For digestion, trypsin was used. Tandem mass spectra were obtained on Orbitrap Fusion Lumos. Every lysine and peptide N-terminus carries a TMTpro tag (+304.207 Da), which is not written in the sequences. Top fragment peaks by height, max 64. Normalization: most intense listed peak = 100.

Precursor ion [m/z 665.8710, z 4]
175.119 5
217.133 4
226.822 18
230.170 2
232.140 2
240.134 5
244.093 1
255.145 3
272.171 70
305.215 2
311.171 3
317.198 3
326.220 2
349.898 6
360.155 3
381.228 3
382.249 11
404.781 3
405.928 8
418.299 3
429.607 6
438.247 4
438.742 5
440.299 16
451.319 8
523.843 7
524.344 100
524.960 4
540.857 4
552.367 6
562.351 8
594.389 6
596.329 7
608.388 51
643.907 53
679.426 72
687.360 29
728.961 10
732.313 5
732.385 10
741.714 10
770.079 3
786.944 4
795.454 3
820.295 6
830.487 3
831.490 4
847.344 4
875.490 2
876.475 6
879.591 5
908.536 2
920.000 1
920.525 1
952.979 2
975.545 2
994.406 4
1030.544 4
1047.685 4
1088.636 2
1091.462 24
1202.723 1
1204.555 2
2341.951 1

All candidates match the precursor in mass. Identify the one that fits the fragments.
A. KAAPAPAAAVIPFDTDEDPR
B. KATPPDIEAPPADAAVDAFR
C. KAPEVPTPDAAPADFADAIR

A, KAAPAPAAAVIPFDTDEDPR. Matched b and y ions per candidate: 16 for A, 3 for B and 2 for C.

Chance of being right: 0.99
What each peak is:
y(1)+ 175.119
internal AAP 240.134
y(2)-NH3+ 255.145
y(2)+ 272.171
intact tag 305.215
internal AAPA 311.171
internal PFD 360.155
b(2)++ 404.781
b(3)++ 440.299
b(5)++ 524.344
b(7)++ 608.388
b(8)++ 643.907
b(9)++ 679.426
b(10)++ 728.961
y(6)+ 732.313
y(7)+ 847.344
b(3)+ 879.591
y(8)+ 994.406
b(5)+ 1047.685
y(9)+ 1091.462
y(10)+ 1204.555